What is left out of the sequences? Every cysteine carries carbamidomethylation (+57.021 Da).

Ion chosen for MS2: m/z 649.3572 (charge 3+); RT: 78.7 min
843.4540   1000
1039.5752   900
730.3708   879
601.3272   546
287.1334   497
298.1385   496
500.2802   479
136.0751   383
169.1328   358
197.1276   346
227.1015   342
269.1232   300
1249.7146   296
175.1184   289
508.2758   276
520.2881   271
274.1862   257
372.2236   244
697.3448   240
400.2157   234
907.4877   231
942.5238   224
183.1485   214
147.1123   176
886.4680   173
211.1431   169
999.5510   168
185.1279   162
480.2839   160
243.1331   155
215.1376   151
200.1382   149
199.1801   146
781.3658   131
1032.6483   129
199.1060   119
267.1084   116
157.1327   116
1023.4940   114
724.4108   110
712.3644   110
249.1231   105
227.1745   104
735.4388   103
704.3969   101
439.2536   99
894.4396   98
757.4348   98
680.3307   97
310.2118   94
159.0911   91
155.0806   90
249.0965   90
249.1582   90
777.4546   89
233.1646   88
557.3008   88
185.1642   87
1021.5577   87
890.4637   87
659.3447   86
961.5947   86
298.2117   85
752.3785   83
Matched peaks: b2-H2O (155.0806), int PV-CO (169.1328), y1 (175.1184), int LP-CO (183.1485), int PV (197.1276), int TP (199.1060), int LP (211.1431), int IE-CO (215.1376), int PE (227.1015), int IE (243.1331), b3-H2O (269.1232), y2 (274.1862), b3 (287.1334), int PEA (298.1385), int LPV (310.2118), a4 (372.2236), b4 (400.2157), int PVIE (439.2536), y4 (500.2802), int PEAPL (508.2758), y9^2 (520.2881), y5 (601.3272), b7 (697.3448), y6-H2O (712.3644), y6 (730.3708), y7 (843.4540), b9-NH3 (890.4637), b9 (907.4877), y8 (942.5238), y9-H2O (1021.5577), y9 (1039.5752), y11 (1249.7146)
Best match: ATNLPEAPLPVIETPEVR (99%)
Bonds covered: 11 of 17 | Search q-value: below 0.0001 | Source protein: Cuticle protein 6 (A0A7M7HEC3) | Residues: 83-100 | Protein's organism: Nasonia vitripennis | Observed mass: 1945.050 Da

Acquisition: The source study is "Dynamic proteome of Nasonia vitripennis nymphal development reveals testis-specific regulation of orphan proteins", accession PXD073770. The material is from Nasonia vitripennis. Protease: trypsin. Instrument = Q Exactive HF.